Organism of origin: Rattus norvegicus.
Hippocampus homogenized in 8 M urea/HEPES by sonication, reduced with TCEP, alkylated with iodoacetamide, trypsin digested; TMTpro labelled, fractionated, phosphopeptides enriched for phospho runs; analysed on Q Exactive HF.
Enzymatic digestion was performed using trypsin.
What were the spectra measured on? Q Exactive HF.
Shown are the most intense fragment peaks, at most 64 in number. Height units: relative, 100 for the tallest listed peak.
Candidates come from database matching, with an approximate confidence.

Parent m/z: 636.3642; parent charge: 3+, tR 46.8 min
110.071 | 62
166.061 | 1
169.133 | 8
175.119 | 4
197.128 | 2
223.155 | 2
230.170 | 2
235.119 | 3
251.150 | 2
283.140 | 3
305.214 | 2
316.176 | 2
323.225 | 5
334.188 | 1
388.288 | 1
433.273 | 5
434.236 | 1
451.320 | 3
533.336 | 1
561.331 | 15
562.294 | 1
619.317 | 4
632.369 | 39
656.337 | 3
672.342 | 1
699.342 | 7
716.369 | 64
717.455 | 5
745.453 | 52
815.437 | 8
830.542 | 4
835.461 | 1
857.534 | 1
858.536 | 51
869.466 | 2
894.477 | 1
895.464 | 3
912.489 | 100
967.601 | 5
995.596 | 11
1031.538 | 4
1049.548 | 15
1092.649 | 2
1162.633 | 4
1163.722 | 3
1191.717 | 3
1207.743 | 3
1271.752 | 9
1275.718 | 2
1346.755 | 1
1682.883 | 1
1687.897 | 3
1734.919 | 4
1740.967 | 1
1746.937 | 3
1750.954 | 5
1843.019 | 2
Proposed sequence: [TMTpro]-QQALLHPVPGQTTGR, near certain
Formula: C77[13C]7H140N24[15N]2O24; Calculated monoisotopic mass: 1906.0709 Da; Bond coverage: 12 of 14; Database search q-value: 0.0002; Measured neutral mass: 1906.071 Da; Residues whose order the peaks leave open: T12-G14
Assigned peaks: imm(H) at 110.071 | internal-PV-CO at 169.133 | y(1) at 175.119 | internal-PV at 197.128 | internal-LH-CO at 223.155 | internal-HP at 235.119 | internal-LH at 251.150 | internal-PGQ at 283.140 | cleaved tag at 305.214 | internal-HPV at 334.188 | b(1) at 433.273 | y(4) at 434.236 | a(2) at 533.336 | b(2) at 561.331 | y(5) at 562.294 | y(6) at 619.317 | b(3) at 632.369 | y(7)-NH3 at 699.342 | y(7) at 716.369 | a(4) at 717.455 | b(4) at 745.453 | y(8) at 815.437 | a(5) at 830.542 | b(5) at 858.536 | y(9)-H2O at 894.477 | y(9)-NH3 at 895.464 | y(9) at 912.489 | a(6) at 967.601 | b(6) at 995.596 | y(10)-H2O at 1031.538 | y(10) at 1049.548 | b(7) at 1092.649 | y(11) at 1162.633 | a(8) at 1163.722 | b(8) at 1191.717 | b(9)-NH3 at 1271.752 | y(12) at 1275.718 | y(13) at 1346.755